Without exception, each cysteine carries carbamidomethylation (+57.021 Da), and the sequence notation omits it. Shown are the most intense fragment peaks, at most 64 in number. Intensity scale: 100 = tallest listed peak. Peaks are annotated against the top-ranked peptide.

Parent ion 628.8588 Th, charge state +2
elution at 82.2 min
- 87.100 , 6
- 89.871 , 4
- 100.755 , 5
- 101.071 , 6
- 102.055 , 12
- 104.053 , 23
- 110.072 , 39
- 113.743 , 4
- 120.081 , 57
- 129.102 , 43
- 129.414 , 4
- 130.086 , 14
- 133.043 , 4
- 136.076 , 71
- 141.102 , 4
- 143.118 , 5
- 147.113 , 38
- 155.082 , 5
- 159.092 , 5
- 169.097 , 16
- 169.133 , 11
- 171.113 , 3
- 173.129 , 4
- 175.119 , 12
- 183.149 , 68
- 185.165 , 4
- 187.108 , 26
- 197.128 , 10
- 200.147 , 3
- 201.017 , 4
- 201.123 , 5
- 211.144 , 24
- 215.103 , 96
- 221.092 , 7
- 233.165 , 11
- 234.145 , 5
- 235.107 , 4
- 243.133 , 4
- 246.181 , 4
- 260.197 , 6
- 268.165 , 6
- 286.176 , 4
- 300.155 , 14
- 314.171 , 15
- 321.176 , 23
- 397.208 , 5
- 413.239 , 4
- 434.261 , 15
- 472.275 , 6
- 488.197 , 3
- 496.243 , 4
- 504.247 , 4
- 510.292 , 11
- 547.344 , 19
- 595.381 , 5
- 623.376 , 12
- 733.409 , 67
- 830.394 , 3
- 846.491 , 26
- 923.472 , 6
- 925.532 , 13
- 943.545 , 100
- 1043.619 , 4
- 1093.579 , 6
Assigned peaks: 943.545 y9, 215.103 b2, 183.149 int(PL-CO), 733.409 y7, 129.102 y1-H2O, 147.113 y1, 187.108 a2, 846.491 y8, 211.144 int(PL), 321.176 y3, 547.344 y5, 434.261 y4, 314.171 b3, 130.086 y1-NH3, 300.155 int(LGE), 925.532 y9-H2O, 623.376 int(PLGELL), 102.055 Imm-E, 510.292 int(PLGEL), 169.133 int(VP-CO), 197.128 int(VP), 268.165 int(PLG), 472.275 y9++, 143.118 int(LG-CO), 234.145 y2, 397.208 int(PLGE), 201.123 int(LS), 243.133 int(EL), 286.176 a3, 173.129 int(LS-CO), 413.239 int(LGEL), 171.113 int(LG)
Interpretation: VDVPLGELLSSK
Certainty: 99%
PTMs: none
Share of listed intensity explained: 67%
Bonds covered: 9 of 11
Measured neutral mass: 1255.703 Da
Residues whose order the peaks leave open: V1-D2, G6-E7

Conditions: Enzyme: trypsin. Instrument | Q Exactive.